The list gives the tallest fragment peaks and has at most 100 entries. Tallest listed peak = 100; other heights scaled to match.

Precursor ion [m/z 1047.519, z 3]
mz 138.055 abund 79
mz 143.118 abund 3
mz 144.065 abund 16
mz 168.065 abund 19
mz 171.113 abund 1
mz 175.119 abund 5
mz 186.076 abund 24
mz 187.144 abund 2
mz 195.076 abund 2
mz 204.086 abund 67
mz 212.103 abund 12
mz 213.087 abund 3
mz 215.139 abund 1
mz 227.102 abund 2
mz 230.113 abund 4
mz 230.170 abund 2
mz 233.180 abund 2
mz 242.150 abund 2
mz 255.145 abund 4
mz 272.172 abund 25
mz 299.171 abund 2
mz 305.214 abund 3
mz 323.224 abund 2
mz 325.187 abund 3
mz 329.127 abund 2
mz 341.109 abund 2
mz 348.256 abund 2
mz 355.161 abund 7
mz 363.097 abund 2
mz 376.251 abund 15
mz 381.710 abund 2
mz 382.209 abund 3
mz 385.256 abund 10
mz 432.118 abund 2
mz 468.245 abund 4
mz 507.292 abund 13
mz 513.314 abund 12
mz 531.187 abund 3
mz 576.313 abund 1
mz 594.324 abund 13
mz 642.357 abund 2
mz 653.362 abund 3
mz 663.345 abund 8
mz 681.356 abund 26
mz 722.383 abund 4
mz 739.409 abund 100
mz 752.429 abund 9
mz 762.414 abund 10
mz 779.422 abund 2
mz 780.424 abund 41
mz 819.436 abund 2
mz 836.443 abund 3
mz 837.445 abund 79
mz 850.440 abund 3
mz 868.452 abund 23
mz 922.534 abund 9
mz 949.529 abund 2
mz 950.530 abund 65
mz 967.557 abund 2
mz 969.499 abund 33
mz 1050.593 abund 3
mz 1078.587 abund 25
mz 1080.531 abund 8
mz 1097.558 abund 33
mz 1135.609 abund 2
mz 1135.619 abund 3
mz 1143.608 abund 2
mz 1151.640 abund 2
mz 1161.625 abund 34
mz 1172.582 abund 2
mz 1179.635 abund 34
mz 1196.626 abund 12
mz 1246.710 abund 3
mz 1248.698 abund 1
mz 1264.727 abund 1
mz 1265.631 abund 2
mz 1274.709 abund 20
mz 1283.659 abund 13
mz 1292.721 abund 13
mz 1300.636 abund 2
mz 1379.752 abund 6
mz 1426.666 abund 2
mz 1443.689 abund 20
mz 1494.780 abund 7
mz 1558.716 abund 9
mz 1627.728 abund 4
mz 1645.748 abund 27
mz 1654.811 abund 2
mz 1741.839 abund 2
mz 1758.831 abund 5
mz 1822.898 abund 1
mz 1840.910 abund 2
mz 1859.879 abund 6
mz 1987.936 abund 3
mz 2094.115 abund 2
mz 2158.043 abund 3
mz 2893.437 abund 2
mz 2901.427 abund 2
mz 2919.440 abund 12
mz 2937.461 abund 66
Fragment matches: {"175.119": "y1 +R", "272.172": "y2 +P", "385.256": "y3 +L", "513.314": "y4 +Q", "642.357": "y5 +E", "739.409": "y6 +P", "868.452": "y7 +E", "969.499": "y8 +T", "1097.558": "y9 +Q", "1196.626": "y10 +V", "1283.659": "y11 +S", "1443.689": "y12 +C[Carbamidomethyl]", "1558.716": "y13 +D", "1645.748": "y14 +S", "1758.831": "y15 +I", "1859.879": "y16 +T", "1987.936": "y17 +Q", "2158.043": "y19 +GI", "1172.582": "y21++ +SV", "376.251": "b1 +[TMTpro]-A", "507.292": "b2 +M", "594.324": "b3 +S", "681.356": "b4 +S", "780.424": "b5 +V", "837.445": "b6 +G", "950.530": "b7 +I", "1078.587": "b8 +Q", "1179.635": "b9 +T", "1292.721": "b10 +I", "1379.752": "b11 +S", "1494.780": "b12 +D", "1654.811": "b13 +C[Carbamidomethyl]", "1741.839": "b14 +S", "1840.910": "b15 +V", "255.145": "y2-NH3", "722.383": "y6-NH3", "850.440": "y7-H2O", "1080.531": "y9-NH3", "1426.666": "y12-NH3", "1627.728": "y14-H2O", "576.313": "b3-H2O", "663.345": "b4-H2O", "762.414": "b5-H2O", "819.436": "b6-H2O", "1161.625": "b9-H2O", "1274.709": "b10-H2O", "1822.898": "b15-H2O", "348.256": "a1", "653.362": "a4", "752.429": "a5", "922.534": "a7", "1050.593": "a8", "1151.640": "a9", "1264.727": "a10", "138.055": "HexNAc fragment", "144.065": "HexNAc fragment", "168.065": "HexNAc-2H2O", "186.076": "HexNAc-H2O", "204.086": "HexNAc", "2937.461": "Y0", "143.118": "internal GI-CO", "171.113": "internal GI", "187.144": "internal TI-CO", "212.103": "internal QT-H2O", "215.139": "internal TI", "227.102": "internal EP", "230.113": "internal QT", "242.150": "internal IQ", "299.171": "internal GIQ", "355.161": "internal PEQ", "363.097": "internal SDC[Carbamidomethyl]", "468.245": "internal PEQL", "305.214": "cleaved tag"}
Peptide call: [TMTpro]-AMSSVGIQTISDC[Carbamidomethyl]SVQTEPEQLPR, carrying O-linked sugar of composition HexNAc1 (+203.079 Da) at an undetermined site [90%]
Neutral mass: 3139.535 Da

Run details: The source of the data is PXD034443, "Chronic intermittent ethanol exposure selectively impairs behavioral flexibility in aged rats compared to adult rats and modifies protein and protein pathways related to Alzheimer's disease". Biological source: Rattus norvegicus. Conditions of this sample: material: hippocampus; time: aged (70 weeks old at start); tmt mix: ethanol gavage and water gavage rats; fraction: 20. Proteolytic enzyme: trypsin. The instrument used was Q Exactive HF.